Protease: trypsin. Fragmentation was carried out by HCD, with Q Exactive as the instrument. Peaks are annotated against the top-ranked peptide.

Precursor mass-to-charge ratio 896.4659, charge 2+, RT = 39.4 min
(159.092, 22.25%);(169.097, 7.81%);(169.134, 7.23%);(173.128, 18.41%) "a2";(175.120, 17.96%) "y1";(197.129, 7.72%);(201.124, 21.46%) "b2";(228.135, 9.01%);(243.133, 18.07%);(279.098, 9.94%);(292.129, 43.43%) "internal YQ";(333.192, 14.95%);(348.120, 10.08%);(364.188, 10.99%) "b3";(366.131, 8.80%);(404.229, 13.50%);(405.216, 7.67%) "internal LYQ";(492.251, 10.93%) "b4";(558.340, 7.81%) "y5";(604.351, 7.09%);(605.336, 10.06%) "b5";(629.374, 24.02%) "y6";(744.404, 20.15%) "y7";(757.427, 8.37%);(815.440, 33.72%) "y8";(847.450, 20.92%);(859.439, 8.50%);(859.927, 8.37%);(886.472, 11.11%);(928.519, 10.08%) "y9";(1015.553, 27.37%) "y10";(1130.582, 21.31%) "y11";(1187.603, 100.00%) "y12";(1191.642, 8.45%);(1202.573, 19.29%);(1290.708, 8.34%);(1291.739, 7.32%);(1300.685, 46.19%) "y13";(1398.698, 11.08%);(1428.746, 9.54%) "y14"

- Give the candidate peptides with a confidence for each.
  1) SLYQLGDSLADAGNVIR (confidence 99%)

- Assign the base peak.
  Peak at m/z 1187.603, assigned y12: the last 12 residues (GDSLADAGNVIR), charge 1+.